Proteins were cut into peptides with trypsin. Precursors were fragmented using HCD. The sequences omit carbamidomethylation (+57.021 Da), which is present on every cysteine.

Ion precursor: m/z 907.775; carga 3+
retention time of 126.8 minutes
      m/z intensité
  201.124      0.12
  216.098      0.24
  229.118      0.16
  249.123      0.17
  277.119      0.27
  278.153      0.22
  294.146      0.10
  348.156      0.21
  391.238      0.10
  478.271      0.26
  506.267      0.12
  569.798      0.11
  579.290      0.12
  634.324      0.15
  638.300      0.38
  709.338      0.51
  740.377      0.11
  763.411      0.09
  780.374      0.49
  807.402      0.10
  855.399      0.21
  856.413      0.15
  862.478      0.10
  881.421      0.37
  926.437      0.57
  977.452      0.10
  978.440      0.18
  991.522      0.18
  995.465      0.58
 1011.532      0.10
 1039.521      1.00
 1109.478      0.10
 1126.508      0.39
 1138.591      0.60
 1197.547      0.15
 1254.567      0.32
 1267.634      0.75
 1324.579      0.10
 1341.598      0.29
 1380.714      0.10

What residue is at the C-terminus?
Lysine (K)

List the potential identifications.
1. FEALAAHDALVELSGAMNTAACSLMK - high

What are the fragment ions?
1039.521  b10
1267.634  b12
1138.591  b11
995.465  y9
926.437  b9
709.338  y6
780.374  y7
1126.508  y10
638.300  y5
881.421  y8
1254.567  y12
1341.598  y13
277.119  b2
478.271  y4
216.098  internal NT
278.153  y2
855.399  b8
348.156  b3
978.440  y9-NH3
249.123  a2
229.118  internal VE
634.324  b12++
1197.547  y11
201.124  internal LS
569.798  b11++
740.377  b7
1380.714  b13
391.238  y3
1011.532  a10
1324.579  y13-NH3
977.452  y9-H2O
1109.478  y10-NH3

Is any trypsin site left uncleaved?
Missed cleavages: none.

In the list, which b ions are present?
b2, b3, b7, b8, b9, b10, b11, b12 and b13.

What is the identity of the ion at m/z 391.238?
The peak at m/z 391.238 comes from y3, that is, the last 3 residues (LMK), charge 1+.

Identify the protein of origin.
Fumarate hydratase, mitochondrial (Fh, P97807), residues 309 to 334.